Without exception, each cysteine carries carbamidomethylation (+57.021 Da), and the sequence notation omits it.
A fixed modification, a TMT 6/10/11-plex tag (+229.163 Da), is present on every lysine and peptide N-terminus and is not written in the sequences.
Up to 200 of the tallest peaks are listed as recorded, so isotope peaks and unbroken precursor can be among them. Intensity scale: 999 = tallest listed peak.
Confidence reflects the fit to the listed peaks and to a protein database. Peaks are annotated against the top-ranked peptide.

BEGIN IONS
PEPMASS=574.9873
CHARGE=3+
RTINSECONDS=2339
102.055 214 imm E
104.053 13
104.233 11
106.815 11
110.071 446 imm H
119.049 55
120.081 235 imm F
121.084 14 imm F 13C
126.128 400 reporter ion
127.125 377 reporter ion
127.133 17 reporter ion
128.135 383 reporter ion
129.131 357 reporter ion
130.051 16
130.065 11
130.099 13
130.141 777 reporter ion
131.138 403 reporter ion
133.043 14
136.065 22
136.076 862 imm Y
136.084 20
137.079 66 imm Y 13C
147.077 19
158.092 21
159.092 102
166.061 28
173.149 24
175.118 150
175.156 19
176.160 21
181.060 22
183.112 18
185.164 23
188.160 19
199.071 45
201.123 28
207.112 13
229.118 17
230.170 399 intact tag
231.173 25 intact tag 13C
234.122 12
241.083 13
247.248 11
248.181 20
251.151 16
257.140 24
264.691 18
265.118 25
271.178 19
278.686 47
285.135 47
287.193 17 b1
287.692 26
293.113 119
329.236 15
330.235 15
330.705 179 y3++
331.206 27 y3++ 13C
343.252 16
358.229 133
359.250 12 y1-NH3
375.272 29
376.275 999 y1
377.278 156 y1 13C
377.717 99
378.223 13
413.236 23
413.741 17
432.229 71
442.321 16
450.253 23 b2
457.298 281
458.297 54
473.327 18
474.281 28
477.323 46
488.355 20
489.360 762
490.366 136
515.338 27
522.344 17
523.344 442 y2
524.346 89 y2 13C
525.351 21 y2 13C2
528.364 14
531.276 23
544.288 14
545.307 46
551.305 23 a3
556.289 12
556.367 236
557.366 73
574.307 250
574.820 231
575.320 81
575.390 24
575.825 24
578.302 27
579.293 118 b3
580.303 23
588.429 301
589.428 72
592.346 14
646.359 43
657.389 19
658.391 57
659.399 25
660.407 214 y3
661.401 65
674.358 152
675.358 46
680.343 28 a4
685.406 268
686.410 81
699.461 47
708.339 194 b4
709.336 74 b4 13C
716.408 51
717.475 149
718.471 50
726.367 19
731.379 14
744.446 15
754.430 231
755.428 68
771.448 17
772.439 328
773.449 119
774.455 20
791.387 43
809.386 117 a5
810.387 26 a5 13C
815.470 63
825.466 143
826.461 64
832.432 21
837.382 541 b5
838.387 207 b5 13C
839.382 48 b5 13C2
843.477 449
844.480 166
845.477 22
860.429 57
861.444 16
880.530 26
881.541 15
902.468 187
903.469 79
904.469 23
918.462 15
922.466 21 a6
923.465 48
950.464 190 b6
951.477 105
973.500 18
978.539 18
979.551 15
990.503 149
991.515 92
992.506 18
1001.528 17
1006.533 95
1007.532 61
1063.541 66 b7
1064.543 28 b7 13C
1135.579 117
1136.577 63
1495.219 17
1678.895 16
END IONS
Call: GYEEEIIHFK
How sure: 99%
Modified residues: only the fixed ones
Formula: C75[13C]8H125N15[15N]2O22
Monoisotopic mass: 1721.9394 Da
Mass error: +0.4 ppm
Bond coverage: 9 of 9
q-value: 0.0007

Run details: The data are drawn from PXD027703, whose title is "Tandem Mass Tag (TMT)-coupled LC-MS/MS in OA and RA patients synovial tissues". The origin of the sample is Homo sapiens. Quantitative proteomics comparing synovial tissue from rheumatoid arthritis and osteoarthritis patients undergoing joint replacement. Patient samples were pooled into three groups per disease, TMT-labelled, combined into one multiplex and fractionated by high pH reversed phase; each run is one fraction of the mixed sample. Sample details: run type: fraction series; material: synovial tissue; mixed groups: rheumatoid arthritis pools and osteoarthritis pools; extract: high pH reversed-phase peptide fraction. The peptides result from digestion with trypsin. Mass spectrometer: Q Exactive. Fragmentation method: HCD.